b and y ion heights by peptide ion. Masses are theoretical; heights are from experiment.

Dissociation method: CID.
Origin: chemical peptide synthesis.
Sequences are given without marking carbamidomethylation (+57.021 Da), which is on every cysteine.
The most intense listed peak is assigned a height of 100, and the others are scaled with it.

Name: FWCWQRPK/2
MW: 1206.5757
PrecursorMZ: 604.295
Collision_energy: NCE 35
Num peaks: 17
244.1656 11 y2
334.1550 29 b2
357.7059 3 y5++
400.2667 23 y3
437.7213 39 y6++
482.7160 3 b6++
494.1856 27 b3
528.3253 27 y4
530.7609 42 y7++
531.2424 4 b7++
680.2650 3 b4
714.4045 56 y5
808.3235 2 b5
874.4352 100 y6
964.4247 32 b6
1060.5145 2 y7
1061.4774 1 b7

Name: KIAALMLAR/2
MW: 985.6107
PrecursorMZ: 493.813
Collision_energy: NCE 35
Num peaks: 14
175.1190 2 y1
242.1863 6 b2
246.1561 2 y2
313.2234 2 b3
359.2401 5 y3
384.2605 3 b4
490.2806 3 y4
603.3647 17 y5
628.3851 3 b6
674.4018 19 y6
741.4691 2 b7
745.4389 100 y7
812.5063 3 b8
858.5229 57 y8

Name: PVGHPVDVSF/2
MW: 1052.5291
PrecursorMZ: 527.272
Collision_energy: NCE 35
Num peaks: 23
166.0863 35 y1
197.1284 4 b2
253.1183 70 y2
254.1499 9 b3
294.1686 5 b6++
352.1867 28 y3
391.2088 36 b4
400.7005 5 y7++
401.2163 35 b8++
429.2112 2 y8++
444.7323 94 b9++
467.2137 9 y4
478.7455 3 y9++
488.2616 4 b5
566.2820 1 y5
587.3300 26 b6
663.3348 33 y6
702.3569 24 b7
800.3937 15 y7
801.4254 100 b8
857.4152 19 y8
888.4574 61 b9
956.4836 2 y9

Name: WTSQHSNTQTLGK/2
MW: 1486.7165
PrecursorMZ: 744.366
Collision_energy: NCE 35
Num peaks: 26
288.1343 7 b2
317.2183 11 y3
418.2660 19 y4
471.7068 4 b8++
493.2567 7 y9++
503.2249 7 b4
535.7361 4 b9++
546.3246 7 y5
600.8020 78 y11++
640.2838 26 b5
642.8020 19 b11++
647.3723 19 y6
651.3259 22 y12++
671.3127 19 b12++
727.3158 100 b6
761.4152 15 y7
841.3588 7 b7
848.4472 48 y8
942.4064 4 b8
985.5061 67 y9
1070.4650 19 b9
1113.5647 7 y10
1171.5127 11 b10
1200.5967 19 y11
1284.5967 30 b11
1341.6182 7 b12

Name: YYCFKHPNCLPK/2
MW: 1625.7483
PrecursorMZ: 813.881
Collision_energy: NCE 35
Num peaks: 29
244.1656 10 y2
327.1339 13 b2
357.2496 5 y3
364.6916 1 y6++
433.2211 1 y7++
487.1646 29 b3
497.2686 3 y8++
498.7234 1 b7++
517.2803 3 y4
555.7449 5 b8++
570.8028 3 y9++
631.3232 15 y5
634.2330 15 b4
635.7603 10 b9++
650.8181 36 y10++
692.3022 16 b10++
728.3760 100 y6
732.3497 9 y11++
740.8287 5 b11++
762.3279 15 b5
865.4349 89 y7
899.3868 4 b6
993.5298 20 y8
996.4396 2 b7
1110.4825 4 b8
1140.5983 15 y9
1270.5132 3 b9
1300.6289 5 y10
1383.5973 52 b10

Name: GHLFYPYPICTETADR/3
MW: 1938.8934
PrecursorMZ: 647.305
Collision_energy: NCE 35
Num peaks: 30
290.1459 3 y2
358.1818 20 b6++
361.1830 5 y3
426.6794 10 y7++
439.7134 19 b7++
455.2401 3 b4
462.2307 8 y4
488.2398 28 b8++
531.7479 100 y9++
544.7818 18 b9++
591.2733 9 y5
613.2795 3 y10++
618.3035 13 b5
624.7972 28 b10++
661.8059 5 y11++
675.3210 7 b11++
692.3210 12 y6
715.3562 6 b6
739.8423 12 b12++
743.3376 5 y12++
790.3661 9 b13++
816.8718 4 y13++
825.8847 5 b14++
852.3516 28 y7
873.4138 1 y14++
878.4196 48 b7
883.3981 3 b15++
965.4357 7 y8
1062.4884 23 y9
1088.5564 6 b9